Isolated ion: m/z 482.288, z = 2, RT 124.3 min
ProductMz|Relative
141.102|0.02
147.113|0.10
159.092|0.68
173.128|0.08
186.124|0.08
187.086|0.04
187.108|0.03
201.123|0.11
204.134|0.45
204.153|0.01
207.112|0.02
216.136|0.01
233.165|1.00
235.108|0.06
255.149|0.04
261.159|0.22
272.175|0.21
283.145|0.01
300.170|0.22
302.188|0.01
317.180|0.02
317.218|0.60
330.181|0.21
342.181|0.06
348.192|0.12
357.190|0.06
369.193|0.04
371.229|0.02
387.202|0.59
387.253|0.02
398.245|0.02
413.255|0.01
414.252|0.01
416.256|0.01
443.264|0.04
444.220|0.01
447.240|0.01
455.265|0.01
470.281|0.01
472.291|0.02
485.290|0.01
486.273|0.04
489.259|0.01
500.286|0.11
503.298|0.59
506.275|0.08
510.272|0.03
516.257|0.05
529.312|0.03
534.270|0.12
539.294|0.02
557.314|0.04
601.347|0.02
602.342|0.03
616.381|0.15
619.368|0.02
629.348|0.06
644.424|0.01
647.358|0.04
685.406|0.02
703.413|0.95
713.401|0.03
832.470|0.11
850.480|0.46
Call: IFSIWLGK
Confidence: confident, 99%
Other candidates: none close
PTMs: none
Formula: C49H74N10O10
Bond coverage: 7 of 7
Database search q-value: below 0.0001
Measured neutral mass: 962.561 Da
Residues the ladder does not order: none
Ion assignments: y1 (147.11), y2 (204.13), y3 (317.22), y4 (503.30), y5 (616.38), y6 (703.41), y7 (850.48), b2 (261.16), b3 (348.19), b5 (647.36), y2-18 (186.12), y2-17 (187.11), y4-18 (485.29), y4-17 (486.27), y6-18 (685.41), y7-18 (832.47), b3-18 (330.18), b4-18 (443.26), b5-18 (629.35), a2 (233.17), internal SI-28 (173.13), internal SI (201.12), internal FS-28 (207.11), internal FS (235.11), internal IW-28 (272.18), internal IW (300.17), internal WLG (357.19), internal SIW-18 (369.19), internal SIW (387.20), internal IWL (413.26), internal SIWL (500.29), internal FSIW (534.27), immonium W (159.09)

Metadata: The protein sample was treated with trypsin for digestion. For these spectra the fragmentation method was HCD.